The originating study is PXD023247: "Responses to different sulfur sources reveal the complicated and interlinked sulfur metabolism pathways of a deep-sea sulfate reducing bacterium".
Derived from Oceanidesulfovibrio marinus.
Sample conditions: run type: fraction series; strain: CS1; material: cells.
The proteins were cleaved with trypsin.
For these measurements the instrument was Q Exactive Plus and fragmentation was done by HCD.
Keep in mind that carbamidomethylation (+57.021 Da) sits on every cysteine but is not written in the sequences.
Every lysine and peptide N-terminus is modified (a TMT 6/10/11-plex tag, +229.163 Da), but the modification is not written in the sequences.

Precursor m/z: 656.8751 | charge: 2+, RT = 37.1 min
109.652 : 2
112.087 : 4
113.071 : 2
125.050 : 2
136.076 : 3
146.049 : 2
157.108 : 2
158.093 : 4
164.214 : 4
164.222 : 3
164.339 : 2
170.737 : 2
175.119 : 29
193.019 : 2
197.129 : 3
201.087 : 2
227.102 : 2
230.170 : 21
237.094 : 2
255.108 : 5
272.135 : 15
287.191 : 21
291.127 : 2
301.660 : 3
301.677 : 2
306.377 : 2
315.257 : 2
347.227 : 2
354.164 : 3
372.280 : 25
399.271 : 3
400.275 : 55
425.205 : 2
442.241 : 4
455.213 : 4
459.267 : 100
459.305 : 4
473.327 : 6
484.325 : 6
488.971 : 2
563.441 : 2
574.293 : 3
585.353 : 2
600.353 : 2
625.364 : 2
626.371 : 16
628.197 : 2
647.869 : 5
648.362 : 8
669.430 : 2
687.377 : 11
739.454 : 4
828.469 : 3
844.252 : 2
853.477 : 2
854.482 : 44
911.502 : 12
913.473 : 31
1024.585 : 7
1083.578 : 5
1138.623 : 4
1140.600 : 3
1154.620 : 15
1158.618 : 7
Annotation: y_4 at 459.267 | b_2 at 400.275 | b_6 at 854.482 | y_8 at 913.473 | y_1 at 175.119 | a_2 at 372.280 | b_1 at 287.191 | intact tag at 230.170 | b_4 at 626.371 | y_2-NH3 at 272.135 | b_7 at 911.502 | y_6 at 687.377 | prec-NH3²⁺ at 648.362 | b_8 at 1024.585 | prec-H2O²⁺ at 647.869 | int PELD at 455.213 | y_4-NH3 at 442.241 | R-NH3 immonium at 112.087 | b_9 at 1138.623 | y_1-NH3 at 158.093 | b_5 at 739.454 | y_5 at 574.293 | int PE at 227.102 | y_1-H2O at 157.108
Possible sequences:
- GLPELDGLNR: 0.99
Modifications: only the fixed ones
Share of listed intensity explained: 78%
Bonds covered: 8 of 9
Protein match: cytochrome-c3 hydrogenase (DQK91_07030, A0A6P1ZIM3)
Location: 216-225
Neutral mass: 1311.736 Da
Residues the ladder does not order: P3-E4